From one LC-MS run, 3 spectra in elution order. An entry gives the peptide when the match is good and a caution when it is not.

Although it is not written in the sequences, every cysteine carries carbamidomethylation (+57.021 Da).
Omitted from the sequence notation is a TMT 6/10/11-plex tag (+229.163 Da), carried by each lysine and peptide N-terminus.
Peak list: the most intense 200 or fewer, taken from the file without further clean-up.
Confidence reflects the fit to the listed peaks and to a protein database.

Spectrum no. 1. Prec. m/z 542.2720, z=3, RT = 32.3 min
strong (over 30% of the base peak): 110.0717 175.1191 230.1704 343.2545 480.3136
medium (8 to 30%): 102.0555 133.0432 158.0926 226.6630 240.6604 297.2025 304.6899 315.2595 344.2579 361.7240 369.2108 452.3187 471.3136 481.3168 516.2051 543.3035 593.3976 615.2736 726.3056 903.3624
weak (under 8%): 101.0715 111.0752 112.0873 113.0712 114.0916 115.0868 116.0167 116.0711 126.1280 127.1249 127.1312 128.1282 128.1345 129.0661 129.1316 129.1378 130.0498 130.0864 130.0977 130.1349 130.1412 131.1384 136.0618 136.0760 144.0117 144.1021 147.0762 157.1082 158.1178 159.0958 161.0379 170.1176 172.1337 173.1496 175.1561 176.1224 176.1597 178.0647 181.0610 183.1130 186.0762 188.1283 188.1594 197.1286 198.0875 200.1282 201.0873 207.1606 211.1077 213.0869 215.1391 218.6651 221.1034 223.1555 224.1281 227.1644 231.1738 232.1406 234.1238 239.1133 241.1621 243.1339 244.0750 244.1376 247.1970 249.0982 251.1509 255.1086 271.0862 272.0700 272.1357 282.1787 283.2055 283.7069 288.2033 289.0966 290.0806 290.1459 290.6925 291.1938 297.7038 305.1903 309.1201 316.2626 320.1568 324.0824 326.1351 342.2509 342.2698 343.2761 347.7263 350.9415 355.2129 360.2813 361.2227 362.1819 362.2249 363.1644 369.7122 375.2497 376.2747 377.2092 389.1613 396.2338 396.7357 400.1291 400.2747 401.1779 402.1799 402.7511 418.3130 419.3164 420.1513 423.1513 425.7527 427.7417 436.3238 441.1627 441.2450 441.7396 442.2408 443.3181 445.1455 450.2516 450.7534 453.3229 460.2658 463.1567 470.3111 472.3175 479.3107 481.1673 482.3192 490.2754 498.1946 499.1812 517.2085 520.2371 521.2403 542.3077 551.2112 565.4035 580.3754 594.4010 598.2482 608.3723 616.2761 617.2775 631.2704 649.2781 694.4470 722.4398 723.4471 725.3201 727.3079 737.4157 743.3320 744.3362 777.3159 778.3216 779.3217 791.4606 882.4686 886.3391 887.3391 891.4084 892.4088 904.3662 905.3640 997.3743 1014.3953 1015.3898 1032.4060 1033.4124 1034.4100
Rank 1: IHLECQVDED[Dehydrated]R, probability 0.45 / IHLECQVD[Dehydrated]EDR, probability 0.30 / IHLECQVDE[Dehydrated]DR, probability 0.15
Too few site-determining ions to place the modification firmly.
Neutral mass: 1623.794 Da
Assigned peaks under the best match: y1 = 175.1191 | y2 = 272.1357 | y3 = 401.1779 | y4 = 516.2051 | y5 = 615.2736 | y6 = 743.3320 | y7 = 903.3624 | y8 = 1032.4060 | b1 = 343.2545 | b2 = 480.3136 | b2(2+) = 240.6604 | b3 = 593.3976 | b3(2+) = 297.2025 | b4 = 722.4398 | b4(2+) = 361.7240 | b5 = 882.4686 | b5(2+) = 441.7396 | y1-H2O = 157.1082 | y1-NH3 = 158.0926 | y2-NH3 = 255.1086 | y4-H2O = 498.1946 | y4-NH3 = 499.1812 | y5-NH3 = 598.2482 | y6-H2O = 725.3201 | y6-NH3 = 726.3056 | y6-H2O(2+) = 363.1644 | y7-NH3 = 886.3391 | y8-H2O = 1014.3953 | a1 = 315.2595 | a2 = 452.3187 | a3 = 565.4035 | a4 = 694.4470 | int LE-CO = 215.1391 | int HL-CO = 223.1555 | int LE = 243.1339 | int HL = 251.1509 | int EC-H2O = 272.0700 | int CQ = 289.0966 | int EC = 290.0806 | int VDED[Dehydrated] = 441.1627 | int ECQV = 517.2085 | immonium Q = 101.0715 | immonium E = 102.0555 | immonium H = 110.0717 | immonium R-NH3 = 112.0873 | immonium C(cam) = 133.0432 | cleaved tag = 230.1704 | reporter = 126.1280 | reporter = 127.1249 | reporter = 127.1312 | reporter = 128.1282 | reporter = 128.1345 | reporter = 129.1316 | reporter = 129.1378 | reporter = 130.1349 | reporter = 130.1412 | reporter = 131.1384 | immonium H isotope = 111.0752 | y1-NH3 isotope = 159.0958 | y1 isotope = 176.1224 | cleaved tag isotope = 231.1738 | b2(2+) isotope = 241.1621 | int LE isotope = 244.1376 | b3(2+) isotope = 297.7038 | a1 isotope = 316.2626 | b1 isotope = 344.2579 | b4(2+) isotope = 362.2249 | y3 isotope = 402.1799 | b5(2+) isotope = 442.2408 | a2 isotope = 453.3229 | b2 isotope = 481.3168 | b2 2nd isotope = 482.3192 | b3 isotope = 594.4010 | y5 isotope = 616.2761 | y5 2nd isotope = 617.2775 | b4 isotope = 723.4471 | y6-NH3 isotope = 727.3079 | y6 isotope = 744.3362 | y7-NH3 isotope = 887.3391 | y7 isotope = 904.3662 | y7 2nd isotope = 905.3640 | y8-H2O isotope = 1015.3898 | y8 isotope = 1033.4124 | y8 2nd isotope = 1034.4100

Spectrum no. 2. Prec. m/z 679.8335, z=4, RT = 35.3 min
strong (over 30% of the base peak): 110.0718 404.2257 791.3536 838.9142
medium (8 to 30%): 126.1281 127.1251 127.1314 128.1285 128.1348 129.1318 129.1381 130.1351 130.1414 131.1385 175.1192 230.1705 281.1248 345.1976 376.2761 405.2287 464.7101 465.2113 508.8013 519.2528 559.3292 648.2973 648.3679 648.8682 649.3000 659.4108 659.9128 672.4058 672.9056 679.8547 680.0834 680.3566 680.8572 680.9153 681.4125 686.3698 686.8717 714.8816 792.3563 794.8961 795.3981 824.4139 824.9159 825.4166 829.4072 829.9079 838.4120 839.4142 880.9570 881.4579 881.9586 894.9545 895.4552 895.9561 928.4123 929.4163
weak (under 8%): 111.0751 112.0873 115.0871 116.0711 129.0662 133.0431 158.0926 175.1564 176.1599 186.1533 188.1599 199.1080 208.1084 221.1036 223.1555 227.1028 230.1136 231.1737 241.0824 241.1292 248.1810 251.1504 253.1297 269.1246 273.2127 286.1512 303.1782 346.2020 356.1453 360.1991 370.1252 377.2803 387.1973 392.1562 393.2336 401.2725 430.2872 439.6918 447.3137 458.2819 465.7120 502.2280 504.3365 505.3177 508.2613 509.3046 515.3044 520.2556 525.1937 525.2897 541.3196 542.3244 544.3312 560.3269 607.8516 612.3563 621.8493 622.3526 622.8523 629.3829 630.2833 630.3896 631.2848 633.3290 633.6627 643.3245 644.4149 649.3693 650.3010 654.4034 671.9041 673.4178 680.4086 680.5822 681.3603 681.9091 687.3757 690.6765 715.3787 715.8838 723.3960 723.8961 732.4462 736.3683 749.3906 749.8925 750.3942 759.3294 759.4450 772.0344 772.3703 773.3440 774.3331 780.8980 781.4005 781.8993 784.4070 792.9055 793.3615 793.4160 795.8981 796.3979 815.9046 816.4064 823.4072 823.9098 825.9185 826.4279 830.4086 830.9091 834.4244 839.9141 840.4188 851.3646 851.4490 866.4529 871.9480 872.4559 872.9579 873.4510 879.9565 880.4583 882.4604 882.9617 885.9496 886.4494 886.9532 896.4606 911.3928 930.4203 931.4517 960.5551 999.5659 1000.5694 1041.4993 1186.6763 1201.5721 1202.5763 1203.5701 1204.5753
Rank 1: DLTLSTRPEEGCSLHE[Methyl]EDTQR, probability 0.90
Neutral mass: 2715.305 Da
Assigned peaks: y1 = 175.1192 | y2 = 303.1782 | y3 = 404.2257 | y4 = 519.2528 | y5 = 648.2973 | y6 = 791.3536 | y7 = 928.4123 | y7(2+) = 464.7101 | y8 = 1041.4993 | b1 = 345.1976 | b2 = 458.2819 | b3 = 559.3292 | b5 = 759.4450 | b7(2+) = 508.8013 | b9(2+) = 621.8493 | b10(2+) = 686.3698 | b11(2+) = 714.8816 | b12(2+) = 794.8961 | b13(2+) = 838.4120 | b14(2+) = 894.9545 | y1-NH3 = 158.0926 | y2-NH3 = 286.1512 | y3-NH3 = 387.1973 | y4-NH3 = 502.2280 | y5-H2O = 630.2833 | y6-H2O = 773.3440 | y6-NH3 = 774.3331 | y7-NH3 = 911.3928 | b3-H2O = 541.3196 | b4-H2O = 654.4034 | b7-NH3 = 999.5659 | b13-H2O(2+) = 829.4072 | b14-H2O(2+) = 885.9496 | a2 = 430.2872 | int PE-CO = 199.1080 | int LH-CO = 223.1555 | int PE = 227.1028 | int TQ = 230.1136 | int LH = 251.1504 | int HE[Methyl]-CO = 253.1297 | int HE[Methyl] = 281.1248 | int PEE = 356.1453 | int HE[Methyl]ED = 525.1937 | immonium H = 110.0718 | immonium R-NH3 = 112.0873 | immonium C(cam) = 133.0431 | cleaved tag = 230.1705 | reporter = 126.1281 | reporter = 127.1251 | reporter = 127.1314 | reporter = 128.1285 | reporter = 128.1348 | reporter = 129.1318 | reporter = 129.1381 | reporter = 130.1351 | reporter = 130.1414 | reporter = 131.1385 | immonium H isotope = 111.0751 | cleaved tag isotope = 231.1737 | b1 isotope = 346.2020 | y3 isotope = 405.2287 | y7(2+) isotope = 465.2113 | y7(2+) 2nd isotope = 465.7120 | b7(2+) isotope = 509.3046 | y4 isotope = 520.2556 | b3-H2O isotope = 542.3244 | b9(2+) isotope = 622.3526 | b9(2+) 2nd isotope = 622.8523 | y5-H2O isotope = 631.2848 | y5 isotope = 649.3000 | y5 2nd isotope = 650.3010 | b10(2+) isotope = 686.8717 | b10(2+) 2nd isotope = 687.3757 | b11(2+) isotope = 715.3787 | b11(2+) 2nd isotope = 715.8838 | y6 isotope = 792.3563 | y6 2nd isotope = 793.3615 | b12(2+) isotope = 795.3981 | b12(2+) 2nd isotope = 795.8981 | b12(2+) 3rd isotope = 796.3979 | b13-H2O(2+) isotope = 829.9079 | b13-H2O(2+) 2nd isotope = 830.4086 | b13-H2O(2+) 3rd isotope = 830.9091 | b13(2+) isotope = 838.9142 | b13(2+) 2nd isotope = 839.4142 | b13(2+) 3rd isotope = 839.9141 | b14-H2O(2+) isotope = 886.4494 | b14-H2O(2+) 2nd isotope = 886.9532 | b14(2+) isotope = 895.4552 | b14(2+) 2nd isotope = 895.9561 | b14(2+) 3rd isotope = 896.4606 | y7 isotope = 929.4163 | y7 2nd isotope = 930.4203 | b7-NH3 isotope = 1000.5694

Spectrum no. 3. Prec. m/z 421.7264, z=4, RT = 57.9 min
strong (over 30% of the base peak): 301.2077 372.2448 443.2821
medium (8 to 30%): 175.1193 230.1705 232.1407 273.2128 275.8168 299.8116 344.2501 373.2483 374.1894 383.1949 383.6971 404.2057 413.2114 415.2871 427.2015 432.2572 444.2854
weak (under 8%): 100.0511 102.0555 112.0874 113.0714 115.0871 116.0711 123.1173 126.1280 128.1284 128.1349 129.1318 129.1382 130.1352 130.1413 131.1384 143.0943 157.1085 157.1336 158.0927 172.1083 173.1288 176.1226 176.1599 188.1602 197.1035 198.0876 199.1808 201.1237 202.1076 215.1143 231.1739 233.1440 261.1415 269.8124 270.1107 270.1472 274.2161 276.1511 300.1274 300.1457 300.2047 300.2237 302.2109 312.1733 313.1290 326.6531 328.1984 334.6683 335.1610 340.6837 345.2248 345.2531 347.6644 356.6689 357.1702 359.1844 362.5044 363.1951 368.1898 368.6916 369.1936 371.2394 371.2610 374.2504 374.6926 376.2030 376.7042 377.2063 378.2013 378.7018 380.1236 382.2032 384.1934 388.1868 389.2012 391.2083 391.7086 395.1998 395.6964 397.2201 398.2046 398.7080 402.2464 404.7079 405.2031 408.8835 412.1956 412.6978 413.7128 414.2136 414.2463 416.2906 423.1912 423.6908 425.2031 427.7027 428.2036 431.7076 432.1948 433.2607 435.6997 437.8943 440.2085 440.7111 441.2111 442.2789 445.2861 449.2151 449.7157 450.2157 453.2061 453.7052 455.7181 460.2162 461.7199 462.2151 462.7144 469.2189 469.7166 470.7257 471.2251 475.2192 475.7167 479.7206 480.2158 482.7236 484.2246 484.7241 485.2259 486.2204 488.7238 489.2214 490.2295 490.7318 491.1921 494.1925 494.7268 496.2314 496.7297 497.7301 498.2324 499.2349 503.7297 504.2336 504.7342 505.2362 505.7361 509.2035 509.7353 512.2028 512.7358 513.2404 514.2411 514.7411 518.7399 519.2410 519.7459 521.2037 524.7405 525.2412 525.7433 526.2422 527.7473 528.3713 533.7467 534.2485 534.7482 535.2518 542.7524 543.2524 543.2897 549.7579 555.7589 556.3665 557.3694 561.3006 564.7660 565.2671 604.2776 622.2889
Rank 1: AAAITSDLLESLGR and a calcium ion in place of two protons (+37.947 Da), position not fixed by the fragments, probability 0.90
Neutral mass: 1682.876 Da
Assigned peaks: y1 = 175.1193 | y2 = 232.1407 | y3 = 345.2248 | y4 = 432.2572 | y5(2+) = 300.1274 | y6(2+) = 356.6689 | y7(2+) = 413.2114 | y8(2+) = 470.7257 | y9(2+) = 514.2411 | y10(2+) = 564.7660 | b1 = 301.2077 | b2 = 372.2448 | b3 = 443.2821 | b4 = 556.3665 | y1-H2O = 157.1085 | y1-NH3 = 158.0927 | y2-NH3 = 215.1143 | y3-NH3 = 328.1984 | y4-H2O = 414.2463 | y6-H2O(2+) = 347.6644 | y7-H2O(2+) = 404.2057 | y8-H2O(2+) = 461.7199 | y8-NH3(2+) = 462.2151 | y9-H2O(2+) = 505.2362 | y10-H2O(2+) = 555.7589 | a1 = 273.2128 | a2 = 344.2501 | a3 = 415.2871 | a4 = 528.3713 | int SL-CO = 173.1288 | int SL = 201.1237 | immonium R-NH3 = 112.0874 | cleaved tag = 230.1705 | reporter = 126.1280 | reporter = 128.1284 | reporter = 128.1349 | reporter = 129.1318 | reporter = 129.1382 | reporter = 130.1352 | reporter = 130.1413 | reporter = 131.1384 | y1 isotope = 176.1226 | cleaved tag isotope = 231.1739 | y2 isotope = 233.1440 | a1 isotope = 274.2161 | b1 isotope = 302.2109 | a2 isotope = 345.2531 | y6(2+) isotope = 357.1702 | b2 isotope = 373.2483 | b2 2nd isotope = 374.2504 | y7-H2O(2+) isotope = 404.7079 | y7(2+) isotope = 413.7128 | y7(2+) 2nd isotope = 414.2136 | a3 isotope = 416.2906 | y4 isotope = 433.2607 | b3 isotope = 444.2854 | b3 2nd isotope = 445.2861 | y8(2+) isotope = 471.2251 | y9-H2O(2+) isotope = 505.7361 | y9(2+) isotope = 514.7411 | b4 isotope = 557.3694 | y10(2+) isotope = 565.2671

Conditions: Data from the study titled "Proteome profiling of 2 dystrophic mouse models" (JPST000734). Sample from Mus musculus. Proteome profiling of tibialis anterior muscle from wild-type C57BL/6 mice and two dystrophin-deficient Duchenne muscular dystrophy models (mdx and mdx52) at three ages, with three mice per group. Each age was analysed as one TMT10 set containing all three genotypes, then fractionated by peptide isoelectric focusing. Experimental condition: strain: C57BL/6 background; material: tibialis anterior muscle; health: mixed: healthy and Duchenne muscular dystrophy models; time: 16 weeks of age; multiplexed genotypes: wild type, mdx, mdx52 (3 mice each); fraction: IEF fraction 39. The peptides come from proteins digested with trypsin. Which instrument and fragmentation? Q Exactive and HCD.